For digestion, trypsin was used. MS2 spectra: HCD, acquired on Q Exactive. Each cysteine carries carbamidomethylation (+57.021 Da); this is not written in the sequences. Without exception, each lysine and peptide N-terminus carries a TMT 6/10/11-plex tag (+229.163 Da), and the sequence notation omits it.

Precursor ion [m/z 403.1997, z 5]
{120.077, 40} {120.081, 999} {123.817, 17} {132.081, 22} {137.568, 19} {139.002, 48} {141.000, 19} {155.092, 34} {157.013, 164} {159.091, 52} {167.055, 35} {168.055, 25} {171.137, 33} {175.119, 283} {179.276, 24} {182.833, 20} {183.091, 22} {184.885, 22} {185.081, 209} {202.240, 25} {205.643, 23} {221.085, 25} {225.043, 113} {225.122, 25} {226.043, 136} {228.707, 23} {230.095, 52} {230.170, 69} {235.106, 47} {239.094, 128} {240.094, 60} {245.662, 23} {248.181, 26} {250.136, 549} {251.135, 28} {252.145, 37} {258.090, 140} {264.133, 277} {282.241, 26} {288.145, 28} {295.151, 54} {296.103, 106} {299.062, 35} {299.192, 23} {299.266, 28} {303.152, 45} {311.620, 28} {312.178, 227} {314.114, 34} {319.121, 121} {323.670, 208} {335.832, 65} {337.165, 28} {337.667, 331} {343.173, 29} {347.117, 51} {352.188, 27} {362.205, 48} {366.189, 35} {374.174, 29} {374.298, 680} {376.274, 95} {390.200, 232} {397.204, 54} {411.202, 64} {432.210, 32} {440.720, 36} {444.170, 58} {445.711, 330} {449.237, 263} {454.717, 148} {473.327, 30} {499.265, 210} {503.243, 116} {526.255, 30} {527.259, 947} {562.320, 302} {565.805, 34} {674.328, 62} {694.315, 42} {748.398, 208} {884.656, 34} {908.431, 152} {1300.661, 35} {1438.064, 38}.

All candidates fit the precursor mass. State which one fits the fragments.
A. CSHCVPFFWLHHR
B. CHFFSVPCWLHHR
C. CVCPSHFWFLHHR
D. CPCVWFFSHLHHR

The answer is CHFFSVPCWLHHR, option B. Count of matched b and y ions: 8 for A, 17 for B, 6 for C and 6 for D.

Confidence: 99%
Assignments:
immonium F 120.081
b2 527.259
y5^3+ 250.136
b3^2+ 337.667
b5-18^2+ 445.711
y4 562.320
y1 175.119
b2^2+ 264.133
y3 449.237
b1 390.200
y2 312.178
a2 499.265
y5 748.398
b5 908.431
b5^2+ 454.717
internal-PC 258.090
internal-CW-28 319.121
y7^2+ 503.243
tag ion 230.170
y7^3+ 335.832
b4^2+ 411.202
b3 674.328
internal-PCW 444.170
y2-17 295.151
immonium W 159.091
internal-PC-28 230.095
internal-CW 347.117
a1 362.205
internal-FS 235.106
internal-PCWLH 694.315
y5-17^2+ 366.189
y3-17 432.210
y3^2+ 225.122